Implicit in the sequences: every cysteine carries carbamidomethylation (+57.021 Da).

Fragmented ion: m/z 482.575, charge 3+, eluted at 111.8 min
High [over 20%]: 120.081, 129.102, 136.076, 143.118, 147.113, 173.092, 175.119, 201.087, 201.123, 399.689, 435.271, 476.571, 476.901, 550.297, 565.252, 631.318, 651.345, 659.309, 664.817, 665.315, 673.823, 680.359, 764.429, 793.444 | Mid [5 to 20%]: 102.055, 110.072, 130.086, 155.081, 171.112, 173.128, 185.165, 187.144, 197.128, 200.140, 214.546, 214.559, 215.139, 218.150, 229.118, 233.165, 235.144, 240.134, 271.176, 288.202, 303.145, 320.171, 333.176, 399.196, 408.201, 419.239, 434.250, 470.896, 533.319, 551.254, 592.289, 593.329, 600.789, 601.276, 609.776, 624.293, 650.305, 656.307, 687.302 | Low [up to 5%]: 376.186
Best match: VYRPDLFAEVAK with a calcium ion in place of two protons (+37.947 Da) (unlocalised) (prob. 90%)
Neutral mass: 1444.703 Da
Interpreted peaks: 120.081 = imm. F; 129.102 = y1-H2O; 130.086 = y1-NH3; 136.076 = imm. Y; 147.113 = y1; 200.140 = y2-H2O; 201.123 = y2-NH3; 218.150 = y2; 235.144 = a2; 376.186 = int. DLF; 399.196 = y7-H2O^2; 399.689 = y7-NH3^2; 408.201 = y7^2; 419.239 = b3; 476.571 = precursor-H2O^3; 476.901 = precursor-NH3^3; 565.252 = b9^2; 592.289 = y10^2; 631.318 = b5; 650.305 = b11^2; 664.817 = y11-H2O^2; 665.315 = y11-NH3^2; 673.823 = y11^2

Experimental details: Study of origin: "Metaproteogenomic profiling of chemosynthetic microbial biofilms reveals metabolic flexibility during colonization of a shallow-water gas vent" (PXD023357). Conditions of this sample: organism: microbial mat metagenome (Epsilon- and Gammaproteobacteria); material: filamentous microbial biofilm; setting: shallow-water marine gas vent, about 3 m depth; extract: total protein, Laemmli buffer and urea, in-gel trypsin digest; method: label-free nanoLC-MS/MS, C18, Q Exactive HF, data-dependent acquisition. Proteolysis: trypsin.